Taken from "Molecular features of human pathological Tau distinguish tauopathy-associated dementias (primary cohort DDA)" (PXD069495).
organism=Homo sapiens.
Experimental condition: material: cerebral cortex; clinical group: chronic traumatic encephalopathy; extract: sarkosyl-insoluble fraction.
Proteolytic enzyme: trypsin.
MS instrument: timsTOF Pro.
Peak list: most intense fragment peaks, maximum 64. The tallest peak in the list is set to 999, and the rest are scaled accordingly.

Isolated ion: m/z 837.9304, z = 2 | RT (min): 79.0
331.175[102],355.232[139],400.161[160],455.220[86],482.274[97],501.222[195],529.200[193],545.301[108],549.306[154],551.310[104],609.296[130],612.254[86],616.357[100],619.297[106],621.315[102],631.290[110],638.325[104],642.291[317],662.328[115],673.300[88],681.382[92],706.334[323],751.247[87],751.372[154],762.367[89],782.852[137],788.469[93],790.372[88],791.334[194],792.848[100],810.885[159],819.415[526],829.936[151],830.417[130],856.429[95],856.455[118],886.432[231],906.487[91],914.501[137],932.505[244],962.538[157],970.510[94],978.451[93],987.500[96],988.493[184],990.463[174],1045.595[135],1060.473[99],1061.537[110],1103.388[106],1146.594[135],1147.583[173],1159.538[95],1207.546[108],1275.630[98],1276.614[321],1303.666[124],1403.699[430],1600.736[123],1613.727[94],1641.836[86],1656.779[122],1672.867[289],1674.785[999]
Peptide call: ELEEELLLSSEDLR - high
Precursor error: +6.1 ppm
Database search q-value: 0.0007
Neutral mass: 1673.846 Da
Order not shown by the fragments: E1-E3, S10-R14
Peaks accounted for:
819.415	y7
706.334	y6
932.505	y8
501.222	b4
914.501	y8-H2O
1045.595	y9
1303.666	y11
619.297	y5
856.429	b7
612.254	b5-H2O